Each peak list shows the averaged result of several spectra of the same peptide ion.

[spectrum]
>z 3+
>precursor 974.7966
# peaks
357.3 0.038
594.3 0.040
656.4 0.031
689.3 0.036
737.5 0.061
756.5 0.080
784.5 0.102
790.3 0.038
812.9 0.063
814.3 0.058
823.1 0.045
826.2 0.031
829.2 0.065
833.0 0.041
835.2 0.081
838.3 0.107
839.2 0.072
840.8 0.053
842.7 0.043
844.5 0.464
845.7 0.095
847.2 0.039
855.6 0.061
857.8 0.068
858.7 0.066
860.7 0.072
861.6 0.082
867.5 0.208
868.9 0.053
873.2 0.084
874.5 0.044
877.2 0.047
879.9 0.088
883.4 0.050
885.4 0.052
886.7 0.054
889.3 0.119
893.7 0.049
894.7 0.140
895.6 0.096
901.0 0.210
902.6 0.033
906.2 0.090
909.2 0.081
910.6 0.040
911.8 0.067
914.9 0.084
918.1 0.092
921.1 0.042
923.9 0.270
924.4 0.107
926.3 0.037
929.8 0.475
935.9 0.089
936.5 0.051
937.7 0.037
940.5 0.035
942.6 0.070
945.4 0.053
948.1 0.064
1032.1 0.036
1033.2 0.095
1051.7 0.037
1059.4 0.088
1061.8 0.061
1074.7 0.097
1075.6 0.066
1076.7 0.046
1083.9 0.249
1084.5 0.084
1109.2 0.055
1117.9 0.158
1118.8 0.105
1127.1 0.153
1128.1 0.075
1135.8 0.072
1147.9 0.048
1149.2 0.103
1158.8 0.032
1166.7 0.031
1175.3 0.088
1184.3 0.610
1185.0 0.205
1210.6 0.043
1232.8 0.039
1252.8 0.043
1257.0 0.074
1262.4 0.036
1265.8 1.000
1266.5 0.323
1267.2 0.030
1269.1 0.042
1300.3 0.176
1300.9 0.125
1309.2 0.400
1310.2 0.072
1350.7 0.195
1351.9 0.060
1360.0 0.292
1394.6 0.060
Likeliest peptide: LTQHLGSPTSIFNDLSDHTTSNYSTSV, 90%
Modified residues: none | Chemical formula: C125H192N34O47 | Monoisotopic mass: 2921.3679 Da | Protein match: SAGA complex subunit Ngg1 (ngg1, Q9USU8) | Protein positions: 525-551 | Stretches of unproven order: L1-S7, P8-I11, F12-D14, L15-T19
Annotated peaks: [(737.5, "b7"), (756.5, "b14²⁺"), (844.5, "b23³⁺"), (873.2, "b24³⁺"), (894.7, "y16²⁺"), (935.9, "b26³⁺"), (1033.2, "b19²⁺"), (1074.7, "b20-H2O²⁺"), (1083.9, "b20²⁺"), (1084.5, "y20-H2O²⁺"), (1127.1, "b21²⁺"), (1175.3, "b22-H2O²⁺"), (1184.3, "b22²⁺"), (1265.8, "b23²⁺"), (1300.3, "b24-H2O²⁺"), (1309.2, "b24²⁺"), (1350.7, "b25-H2O²⁺"), (1360.0, "b25²⁺")]

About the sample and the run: The sample material stems from Schizosaccharomyces pombe. Frag. method: CID. The fragment scans are low resolution (about ±0.5 m/z).